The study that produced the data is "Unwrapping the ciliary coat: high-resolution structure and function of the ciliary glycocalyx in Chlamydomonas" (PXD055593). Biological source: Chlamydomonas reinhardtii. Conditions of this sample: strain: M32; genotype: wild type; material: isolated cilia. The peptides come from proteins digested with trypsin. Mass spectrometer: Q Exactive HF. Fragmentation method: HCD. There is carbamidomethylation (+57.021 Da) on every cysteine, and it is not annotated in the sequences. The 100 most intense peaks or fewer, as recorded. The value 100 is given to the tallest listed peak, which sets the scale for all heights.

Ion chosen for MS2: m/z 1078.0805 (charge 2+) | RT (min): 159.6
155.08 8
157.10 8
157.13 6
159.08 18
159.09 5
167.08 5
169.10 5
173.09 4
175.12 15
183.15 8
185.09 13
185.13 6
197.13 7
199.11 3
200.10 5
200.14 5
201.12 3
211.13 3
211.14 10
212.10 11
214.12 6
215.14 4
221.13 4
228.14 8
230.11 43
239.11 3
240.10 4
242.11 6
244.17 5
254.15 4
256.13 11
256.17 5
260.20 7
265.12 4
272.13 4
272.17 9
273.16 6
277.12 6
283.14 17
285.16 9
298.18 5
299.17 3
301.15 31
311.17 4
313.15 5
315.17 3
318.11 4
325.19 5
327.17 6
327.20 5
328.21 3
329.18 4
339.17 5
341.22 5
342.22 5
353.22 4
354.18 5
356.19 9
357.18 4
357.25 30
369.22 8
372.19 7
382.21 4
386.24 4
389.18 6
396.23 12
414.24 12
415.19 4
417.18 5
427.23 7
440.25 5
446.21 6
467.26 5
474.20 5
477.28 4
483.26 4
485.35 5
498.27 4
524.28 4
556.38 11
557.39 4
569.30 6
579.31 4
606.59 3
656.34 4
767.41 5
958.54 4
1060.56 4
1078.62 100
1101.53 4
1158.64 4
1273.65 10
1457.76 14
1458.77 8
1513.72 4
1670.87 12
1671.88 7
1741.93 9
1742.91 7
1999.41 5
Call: SAAALAGGVALDEAGVMDAKPLK, firm
Chemical formula: C93H159N25O31S; Calculated mass: 2154.1355 Da; Mass error: +5.1 ppm; Intensity explained: 42%; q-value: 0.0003; Protein: Flagellar associated protein (CHLRE_14g614850v5, A0A2K3CXH6); Location: 1901-1923; Organism: Chlamydomonas reinhardtii; Neutral mass: 2154.146 Da; Peptide ends: one end was not made by the enzyme
Peak annotations: 159.08 -> b2 | 212.10 -> b3-H2O | 214.12 -> int. AAA | 228.14 -> int. GVA | 230.11 -> b3 | 256.17 -> int. AAL | 260.20 -> y2 | 273.16 -> a4 | 283.14 -> b4-H2O | 285.16 -> int. AGGV | 299.17 -> int. LAGG | 301.15 -> b4 | 315.17 -> int. DAK | 318.11 -> int. MDA | 327.20 -> int. AAAL | 341.22 -> int. GVAL | 357.25 -> y3 | 396.23 -> b5-H2O | 414.24 -> b5 | 446.21 -> int. MDAK | 467.26 -> b6-H2O | 485.35 -> y4 | 524.28 -> b7-H2O | 556.38 -> y5 | 557.39 -> y5 isotope | 958.54 -> y9 | 1158.64 -> y11 | 1273.65 -> y12 | 1457.76 -> y14 | 1458.77 -> y14 isotope | 1670.87 -> y17 | 1671.88 -> y17 isotope | 1741.93 -> y18